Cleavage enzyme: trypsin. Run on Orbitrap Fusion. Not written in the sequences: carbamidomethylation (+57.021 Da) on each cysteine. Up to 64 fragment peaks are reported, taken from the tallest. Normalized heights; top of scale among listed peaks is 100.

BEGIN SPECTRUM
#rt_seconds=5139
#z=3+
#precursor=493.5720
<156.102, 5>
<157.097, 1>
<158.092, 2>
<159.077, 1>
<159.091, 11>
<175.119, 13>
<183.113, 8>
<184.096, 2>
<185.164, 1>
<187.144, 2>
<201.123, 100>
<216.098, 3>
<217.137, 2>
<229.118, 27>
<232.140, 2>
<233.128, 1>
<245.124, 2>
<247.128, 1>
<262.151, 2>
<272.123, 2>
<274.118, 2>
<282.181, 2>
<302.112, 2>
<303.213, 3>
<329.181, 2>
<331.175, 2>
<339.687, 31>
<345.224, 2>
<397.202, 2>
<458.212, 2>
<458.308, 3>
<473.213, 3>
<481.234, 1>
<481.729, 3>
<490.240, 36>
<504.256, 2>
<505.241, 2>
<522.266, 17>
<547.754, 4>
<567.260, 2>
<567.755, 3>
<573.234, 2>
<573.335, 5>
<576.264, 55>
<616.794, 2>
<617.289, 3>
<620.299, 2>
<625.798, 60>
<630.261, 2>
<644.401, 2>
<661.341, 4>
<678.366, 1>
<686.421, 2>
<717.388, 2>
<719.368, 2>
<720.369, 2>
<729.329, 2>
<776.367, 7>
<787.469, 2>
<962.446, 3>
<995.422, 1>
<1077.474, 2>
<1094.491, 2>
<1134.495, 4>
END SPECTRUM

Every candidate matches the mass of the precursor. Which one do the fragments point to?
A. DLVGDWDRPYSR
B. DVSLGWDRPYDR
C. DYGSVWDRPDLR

The peptide is DLVGDWDRPYSR (A). The matched b and y ions number 12 for A, 1 for B and 1 for C.

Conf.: confident, 99%
Identified fragments:
175.119  y(1)
262.151  y(2)
522.266  y(4)
678.366  y(5)
339.687  y(5)++
397.202  y(6)++
490.240  y(7)++
1094.491  y(8)
547.754  y(8)++
576.264  y(9)++
625.798  y(10)++
229.118  b(2)
158.092  y(1)-NH3
245.124  y(2)-NH3
504.256  y(4)-H2O
505.241  y(4)-NH3
661.341  y(5)-NH3
331.175  y(5)-NH3++
776.367  y(6)-NH3
962.446  y(7)-NH3
481.234  y(7)-H2O++
481.729  y(7)-NH3++
1077.474  y(8)-NH3
1134.495  y(9)-NH3
567.260  y(9)-H2O++
567.755  y(9)-NH3++
616.794  y(10)-H2O++
617.289  y(10)-NH3++
201.123  a(2)
157.097  internal VG
272.123  internal VGD
274.118  internal DW-CO
302.112  internal DW
458.212  internal WDR
159.091  W immonium
Probable co-eluting peptide: EATLDILGR (2+), giving y(2) 232.140, y(3) 345.224, y(4) 458.308, y(5) 573.335, y(6) 686.421, y(7) 787.469